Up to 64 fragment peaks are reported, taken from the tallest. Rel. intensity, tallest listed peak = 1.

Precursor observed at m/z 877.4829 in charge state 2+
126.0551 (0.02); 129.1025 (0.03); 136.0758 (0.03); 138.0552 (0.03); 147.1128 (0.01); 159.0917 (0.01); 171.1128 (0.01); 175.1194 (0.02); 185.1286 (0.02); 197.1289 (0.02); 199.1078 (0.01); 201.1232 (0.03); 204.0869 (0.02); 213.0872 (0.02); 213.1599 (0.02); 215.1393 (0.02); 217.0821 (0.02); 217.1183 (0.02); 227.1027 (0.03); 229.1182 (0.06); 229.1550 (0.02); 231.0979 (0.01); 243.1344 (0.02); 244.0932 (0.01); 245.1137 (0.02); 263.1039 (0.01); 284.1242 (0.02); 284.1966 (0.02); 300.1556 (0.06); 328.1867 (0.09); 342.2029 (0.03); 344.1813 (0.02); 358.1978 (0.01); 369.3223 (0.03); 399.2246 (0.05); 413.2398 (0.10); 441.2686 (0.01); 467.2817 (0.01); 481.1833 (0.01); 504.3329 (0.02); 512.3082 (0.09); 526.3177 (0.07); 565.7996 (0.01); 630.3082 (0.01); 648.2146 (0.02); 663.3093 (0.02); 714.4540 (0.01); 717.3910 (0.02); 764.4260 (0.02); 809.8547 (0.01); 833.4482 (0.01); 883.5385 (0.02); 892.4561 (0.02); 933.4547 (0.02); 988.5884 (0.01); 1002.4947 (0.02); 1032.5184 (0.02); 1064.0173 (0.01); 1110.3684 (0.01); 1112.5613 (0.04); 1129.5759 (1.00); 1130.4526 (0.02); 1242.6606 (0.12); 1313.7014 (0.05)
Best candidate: VLDLAIPVNRPGQFQS 0.99
Molecular formula: C79H128N22O23; Intensity explained: 66%; Backbone bonds with an ion: 8 of 15; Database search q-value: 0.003; Cleavage: one end was not made by the enzyme; Residues the ladder does not order: V1-L2, N9-R10, P11-S16
Fragment assignments: 185.1286 [internal-LA], 197.1289 [internal-PV], 201.1232 [internal-LD-CO], 213.1599 [b2], 217.0821 [y2-NH3], 229.1182 [internal-LD], 300.1556 [internal-DLA], 328.1867 [b3], 342.2029 [internal-LDL], 413.2398 [internal-LDLA], 441.2686 [b4], 512.3082 [b5], 663.3093 [y6], 933.4547 [y8], 1032.5184 [y9], 1129.5759 [y10], 1242.6606 [y11], 1313.7014 [y12]

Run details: The digest was prepared with trypsin. Instrument = Q Exactive.